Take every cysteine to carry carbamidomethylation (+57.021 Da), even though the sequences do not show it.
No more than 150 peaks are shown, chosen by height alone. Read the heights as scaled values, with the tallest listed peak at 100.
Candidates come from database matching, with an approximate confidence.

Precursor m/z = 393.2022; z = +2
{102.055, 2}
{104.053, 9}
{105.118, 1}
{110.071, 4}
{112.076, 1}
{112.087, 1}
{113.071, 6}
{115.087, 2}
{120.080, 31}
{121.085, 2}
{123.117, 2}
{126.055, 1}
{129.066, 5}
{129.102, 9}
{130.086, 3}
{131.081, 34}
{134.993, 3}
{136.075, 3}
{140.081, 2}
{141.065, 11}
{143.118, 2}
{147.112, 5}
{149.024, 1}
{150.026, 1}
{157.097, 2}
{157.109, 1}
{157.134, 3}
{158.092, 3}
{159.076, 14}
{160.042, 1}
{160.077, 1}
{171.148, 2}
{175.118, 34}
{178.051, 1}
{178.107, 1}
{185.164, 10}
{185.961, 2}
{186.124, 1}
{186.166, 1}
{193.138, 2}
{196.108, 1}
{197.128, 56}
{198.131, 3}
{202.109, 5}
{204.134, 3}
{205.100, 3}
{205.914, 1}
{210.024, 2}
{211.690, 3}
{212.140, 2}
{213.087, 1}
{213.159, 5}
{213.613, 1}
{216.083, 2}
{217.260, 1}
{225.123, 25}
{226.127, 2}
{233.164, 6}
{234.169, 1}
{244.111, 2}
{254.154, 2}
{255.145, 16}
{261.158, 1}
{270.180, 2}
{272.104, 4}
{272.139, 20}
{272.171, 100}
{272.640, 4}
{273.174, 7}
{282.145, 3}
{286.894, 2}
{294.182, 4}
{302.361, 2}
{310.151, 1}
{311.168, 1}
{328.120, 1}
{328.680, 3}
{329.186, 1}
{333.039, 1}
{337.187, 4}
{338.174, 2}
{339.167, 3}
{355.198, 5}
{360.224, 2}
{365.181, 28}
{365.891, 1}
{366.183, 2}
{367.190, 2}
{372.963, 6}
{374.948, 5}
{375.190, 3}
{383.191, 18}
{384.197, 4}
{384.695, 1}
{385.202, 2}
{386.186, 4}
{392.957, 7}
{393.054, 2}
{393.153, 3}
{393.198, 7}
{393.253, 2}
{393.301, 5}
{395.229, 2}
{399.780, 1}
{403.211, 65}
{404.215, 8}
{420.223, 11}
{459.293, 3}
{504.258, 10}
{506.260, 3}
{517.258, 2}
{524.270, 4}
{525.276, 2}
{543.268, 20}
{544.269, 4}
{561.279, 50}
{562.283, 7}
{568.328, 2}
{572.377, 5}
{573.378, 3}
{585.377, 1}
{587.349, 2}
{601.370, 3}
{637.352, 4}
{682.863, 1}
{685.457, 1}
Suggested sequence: (pyro)-QLGTMPR 0.99
Modified residues: cyclisation to pyroglutamate on the N-terminus
Bonds covered: 5 of 6
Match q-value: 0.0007
Protein: Glial fibrillary acidic protein (Gfap, P03995)
Residues: 27-33
Species: Mus musculus
Observed mass: 784.390 Da
Order taken from the database: Q1-L2
Peak identities: 104.053: imm. M, 112.087: imm. R-17, 131.081: int GT-28, 141.065: int GT-18, 157.109: y1-18, 158.092: y1-17, 159.076: int GT, 160.077: int GT isotope, 175.118: y1, 197.128: a2, 198.131: a2 isotope, 225.123: b2, 226.127: b2 isotope, 255.145: y2-17, 272.139: y5-18(2+), 272.171: y2, 272.640: y5-18(2+) isotope, 273.174: y2 isotope, 282.145: b3, 328.680: y6-18(2+), 329.186: y6-18(2+) isotope, 355.198: a4, 365.181: b4-18, 366.183: b4-18 isotope, 383.191: b4, 384.197: b4 isotope, 385.202: y3-18, 386.186: y3-17, 393.198: parent(2+), 403.211: y3, 404.215: y3 isotope, 504.258: y4, 543.268: y5-18, 544.269: y5-18 isotope, 561.279: y5, 562.283: y5 isotope

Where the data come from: Organisms in this study: Mus musculus and Rattus norvegicus. Experimental condition: material: brain plasma membrane-enriched fraction; genotype: TRPC1 knockout; treatment: affinity purification with anti-TRPC1 antibodies (1A+1B); extract: solubilised in ComplexioLyte CL-91. Digestion enzyme: trypsin.